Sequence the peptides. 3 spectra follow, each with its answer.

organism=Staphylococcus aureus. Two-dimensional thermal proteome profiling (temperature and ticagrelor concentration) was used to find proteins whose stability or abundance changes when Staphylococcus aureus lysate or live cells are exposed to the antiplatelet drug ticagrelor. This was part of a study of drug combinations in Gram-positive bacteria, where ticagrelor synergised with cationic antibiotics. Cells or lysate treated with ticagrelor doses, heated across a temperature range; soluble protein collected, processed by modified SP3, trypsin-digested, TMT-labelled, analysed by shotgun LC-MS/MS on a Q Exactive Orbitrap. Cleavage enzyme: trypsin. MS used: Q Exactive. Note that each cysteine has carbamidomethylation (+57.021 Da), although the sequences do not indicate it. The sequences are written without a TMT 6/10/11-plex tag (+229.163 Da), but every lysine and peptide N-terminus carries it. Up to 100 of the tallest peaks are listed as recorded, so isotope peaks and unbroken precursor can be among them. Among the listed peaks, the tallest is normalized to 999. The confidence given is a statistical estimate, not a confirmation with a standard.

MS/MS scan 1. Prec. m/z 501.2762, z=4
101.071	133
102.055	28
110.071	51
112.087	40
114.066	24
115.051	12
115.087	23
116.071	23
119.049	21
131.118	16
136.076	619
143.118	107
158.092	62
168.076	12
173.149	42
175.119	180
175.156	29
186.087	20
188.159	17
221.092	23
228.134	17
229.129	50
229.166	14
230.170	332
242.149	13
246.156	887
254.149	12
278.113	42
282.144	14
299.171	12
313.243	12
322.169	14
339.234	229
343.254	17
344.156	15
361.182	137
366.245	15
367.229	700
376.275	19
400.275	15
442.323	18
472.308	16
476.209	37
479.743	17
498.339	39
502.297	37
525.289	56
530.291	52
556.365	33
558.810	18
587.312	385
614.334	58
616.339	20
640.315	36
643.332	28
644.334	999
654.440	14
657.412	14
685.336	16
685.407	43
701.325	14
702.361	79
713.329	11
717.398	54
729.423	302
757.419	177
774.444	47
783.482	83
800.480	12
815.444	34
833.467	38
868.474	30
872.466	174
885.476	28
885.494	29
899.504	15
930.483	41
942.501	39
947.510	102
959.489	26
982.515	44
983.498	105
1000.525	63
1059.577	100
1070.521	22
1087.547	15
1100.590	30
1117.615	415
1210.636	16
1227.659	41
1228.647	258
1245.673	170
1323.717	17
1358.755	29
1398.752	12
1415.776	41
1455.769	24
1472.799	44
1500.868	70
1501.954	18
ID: HYGGLQGLNKDDAR
Assignment confidence: 0.99
Peaks accounted for:
| m/z | ion |
|---|---|
| 101.07 | Imm-Q |
| 110.07 | Imm-H |
| 112.09 | Imm-R-NH3 |
| 115.05 | internal GG |
| 136.08 | Imm-Y |
| 158.09 | y1-NH3 |
| 175.12 | y1 |
| 186.09 | internal QG |
| 221.09 | internal YG |
| 228.13 | internal LN |
| 229.13 | y2-NH3 |
| 230.17 | intact tag |
| 242.15 | internal LQ |
| 246.16 | y2 |
| 278.11 | internal YGG |
| 299.17 | internal GLQ |
| 339.23 | a1 |
| 344.16 | y3-NH3 |
| 361.18 | y3 |
| 367.23 | b1 |
| 472.31 | internal NK |
| 476.21 | y4 |
| 530.29 | b2 |
| 587.31 | b3 |
| 614.33 | y9-H2O++ |
| 616.34 | a4 |
| 644.33 | b4 |
| 702.36 | internal NKDD |
| 729.42 | a5 |
| 757.42 | b5 |
| 833.47 | y5 |
| 885.48 | b6 |
| 930.48 | y6-NH3 |
| 942.50 | b7 |
| 947.51 | y6 |
| 1100.59 | y8-NH3 |
| 1117.62 | y8 |
| 1227.66 | y9-H2O |
| 1228.65 | y9-NH3 |
| 1245.67 | y9 |
| 1358.76 | y10 |
| 1398.75 | y11-NH3 |
| 1415.78 | y11 |
| 1455.77 | y12-NH3 |
| 1472.80 | y12 |

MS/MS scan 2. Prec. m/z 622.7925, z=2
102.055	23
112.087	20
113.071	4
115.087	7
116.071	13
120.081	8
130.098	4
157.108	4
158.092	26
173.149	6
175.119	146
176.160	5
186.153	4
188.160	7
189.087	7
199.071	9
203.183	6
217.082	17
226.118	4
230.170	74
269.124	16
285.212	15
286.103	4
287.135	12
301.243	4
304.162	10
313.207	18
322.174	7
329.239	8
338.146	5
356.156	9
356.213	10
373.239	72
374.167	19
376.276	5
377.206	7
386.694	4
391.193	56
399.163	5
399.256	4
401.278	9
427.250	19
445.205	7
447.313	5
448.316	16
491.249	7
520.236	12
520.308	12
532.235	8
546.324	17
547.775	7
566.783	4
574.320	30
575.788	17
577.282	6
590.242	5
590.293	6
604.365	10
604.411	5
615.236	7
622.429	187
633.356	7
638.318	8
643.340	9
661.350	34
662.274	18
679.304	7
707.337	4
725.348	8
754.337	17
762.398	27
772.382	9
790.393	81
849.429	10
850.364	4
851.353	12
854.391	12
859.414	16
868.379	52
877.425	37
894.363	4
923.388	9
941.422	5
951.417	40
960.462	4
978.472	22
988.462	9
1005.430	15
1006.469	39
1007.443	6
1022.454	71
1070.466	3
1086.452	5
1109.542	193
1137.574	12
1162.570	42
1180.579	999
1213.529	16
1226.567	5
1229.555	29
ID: M[+15.9949]NFSESER
Assignment confidence: 0.99
Peaks accounted for:
| m/z | ion |
|---|---|
| 102.06 | Imm-E |
| 112.09 | Imm-R-NH3 |
| 120.08 | Imm-F |
| 157.11 | y1-H2O |
| 158.09 | y1-NH3 |
| 175.12 | y1 |
| 230.17 | intact tag |
| 287.14 | y2-NH3 |
| 304.16 | y2 |
| 374.17 | y3-NH3 |
| 377.21 | b1 |
| 391.19 | y3 |
| 427.25 | b2-CH4SO |
| 491.25 | b2 |
| 520.24 | y4 |
| 574.32 | b3-CH4SO |
| 590.24 | y5-NH3 |
| 638.32 | b3 |
| 661.35 | b4-CH4SO |
| 707.34 | b4-H2O |
| 725.35 | b4 |
| 754.34 | y6 |
| 790.39 | b5-CH4SO |
| 850.36 | y7-H2O |
| 851.35 | y7-NH3 |
| 854.39 | b5 |
| 868.38 | y7 |
| 877.43 | b6-CH4SO |
| 941.42 | b6 |
| 1006.47 | b7-CH4SO |
| 1070.47 | b7 |

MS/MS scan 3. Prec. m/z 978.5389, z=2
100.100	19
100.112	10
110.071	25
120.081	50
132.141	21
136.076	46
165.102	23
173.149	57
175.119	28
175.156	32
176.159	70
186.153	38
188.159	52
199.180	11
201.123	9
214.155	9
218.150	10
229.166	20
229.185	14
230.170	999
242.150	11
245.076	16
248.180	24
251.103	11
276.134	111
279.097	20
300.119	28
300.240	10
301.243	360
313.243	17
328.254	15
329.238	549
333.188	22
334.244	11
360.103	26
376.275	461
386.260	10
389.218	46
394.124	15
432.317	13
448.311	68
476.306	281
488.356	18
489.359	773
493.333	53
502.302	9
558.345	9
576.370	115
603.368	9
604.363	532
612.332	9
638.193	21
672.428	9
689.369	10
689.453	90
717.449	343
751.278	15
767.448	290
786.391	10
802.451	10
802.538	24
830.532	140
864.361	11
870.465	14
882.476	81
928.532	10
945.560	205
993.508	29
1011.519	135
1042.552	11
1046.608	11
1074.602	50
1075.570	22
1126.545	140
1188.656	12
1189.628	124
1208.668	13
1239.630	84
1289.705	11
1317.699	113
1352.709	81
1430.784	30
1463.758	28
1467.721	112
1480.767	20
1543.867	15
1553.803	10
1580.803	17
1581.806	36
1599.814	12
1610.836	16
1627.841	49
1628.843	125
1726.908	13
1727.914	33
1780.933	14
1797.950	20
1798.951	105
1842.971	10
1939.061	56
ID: VFQLIDEDYDIK
Assignment confidence: 0.99
Peaks accounted for:
| m/z | ion |
|---|---|
| 120.08 | Imm-F |
| 136.08 | Imm-Y |
| 214.16 | internal QL-CO |
| 230.17 | intact tag |
| 242.15 | internal QL |
| 245.08 | internal DE |
| 251.10 | internal DY-CO |
| 276.13 | internal FQ |
| 279.10 | internal DY |
| 301.24 | a1 |
| 329.24 | b1 |
| 360.10 | internal DED |
| 376.28 | y1 |
| 389.22 | internal FQL |
| 394.12 | internal DYD |
| 448.31 | a2 |
| 476.31 | b2 |
| 489.36 | y2 |
| 502.30 | internal FQLI |
| 576.37 | a3 |
| 604.36 | b3 |
| 689.45 | a4 |
| 717.45 | b4 |
| 767.45 | y4 |
| 802.54 | a5 |
| 830.53 | b5 |
| 882.48 | y5 |
| 928.53 | b6-NH3 |
| 945.56 | b6 |
| 993.51 | y6-H2O |
| 1011.52 | y6 |
| 1046.61 | a7 |
| 1074.60 | b7 |
| 1126.55 | y7 |
| 1189.63 | b8 |
| 1239.63 | y8 |
| 1463.76 | y10-NH3 |
| 1467.72 | b10 |
| 1480.77 | y10 |
| 1580.80 | b11 |
| 1627.84 | y11 |